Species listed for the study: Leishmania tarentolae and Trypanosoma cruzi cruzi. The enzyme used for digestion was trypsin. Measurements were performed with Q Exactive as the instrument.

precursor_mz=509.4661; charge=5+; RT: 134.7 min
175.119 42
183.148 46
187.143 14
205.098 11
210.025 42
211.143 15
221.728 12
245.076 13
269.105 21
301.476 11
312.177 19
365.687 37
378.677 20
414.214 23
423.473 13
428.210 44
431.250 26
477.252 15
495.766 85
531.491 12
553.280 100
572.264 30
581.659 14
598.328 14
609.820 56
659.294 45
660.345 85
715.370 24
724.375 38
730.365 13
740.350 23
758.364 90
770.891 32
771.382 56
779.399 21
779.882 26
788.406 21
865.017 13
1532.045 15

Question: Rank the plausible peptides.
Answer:
#1 SVMHFGVPIQQTIDEFVFRHR [0.99]

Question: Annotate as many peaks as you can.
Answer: 175.119 y1 +R; 312.177 y2 +H; 431.250 y6^2; 495.766 y7^2 +E; 553.280 y8^2 +D; 609.820 y9^2 +I; 660.345 y10^2 +T; 724.375 y11^2 +Q; 788.406 y12^2 +Q; 659.294 b6; 758.364 b7 +V; 428.210 b8^2 +P; 715.370 y11-H2O^2; 779.399 y12-H2O^2; 779.882 y12-NH3^2; 740.350 b7-H2O; 730.365 a7; 183.148 internal PI-CO; 205.098 internal FG; 211.143 internal PI; 245.076 internal DE; 269.105 internal MH